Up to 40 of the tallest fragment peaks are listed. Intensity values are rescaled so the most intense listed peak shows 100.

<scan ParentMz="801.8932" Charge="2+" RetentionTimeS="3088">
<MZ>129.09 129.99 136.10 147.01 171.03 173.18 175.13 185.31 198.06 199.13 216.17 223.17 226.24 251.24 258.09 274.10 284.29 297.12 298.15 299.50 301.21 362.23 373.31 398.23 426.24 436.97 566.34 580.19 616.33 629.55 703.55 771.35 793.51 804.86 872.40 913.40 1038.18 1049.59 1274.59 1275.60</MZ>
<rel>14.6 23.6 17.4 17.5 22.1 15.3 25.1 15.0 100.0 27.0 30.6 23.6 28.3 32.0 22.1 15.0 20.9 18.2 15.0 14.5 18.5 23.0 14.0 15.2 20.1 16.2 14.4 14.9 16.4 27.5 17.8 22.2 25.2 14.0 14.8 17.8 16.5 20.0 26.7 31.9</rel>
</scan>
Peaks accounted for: 147.01 [y(1)]; 362.23 [y(3)]; 1049.59 [y(9)]; 1274.59 [y(11)]; 216.17 [b(3)]; 426.24 [b(5)]; 129.09 [y(1)-H2O]; 258.09 [y(2)-NH3]; 198.06 [b(3)-H2O]; 301.21 [a(4)]; 398.23 [a(5)]
Putative peptide: GSALPQAEC[+57.0215]LVDSQK
P(correct): 0.90
Modifications: carbamidomethylation on C9
Calculated monoisotopic mass: 1601.7719 Da
Precursor mass error: -0.0 ppm
Intensity explained: 35%
Bonds covered: 6 of 14
Protein: PASTA domain-containing protein (MSMEG_3674, A0QYI9)

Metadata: The analysed material came from Mycolicibacterium smegmatis. Experimental condition: material: whole cells; medium: Middlebrook 7H9; time: mid-exponential phase (OD600 0.8); genotype: nagA deletion mutant. The proteins underwent trypsin digestion. The instrument in this experiment was Orbitrap Fusion. The fragment scans are low resolution (about ±0.5 m/z).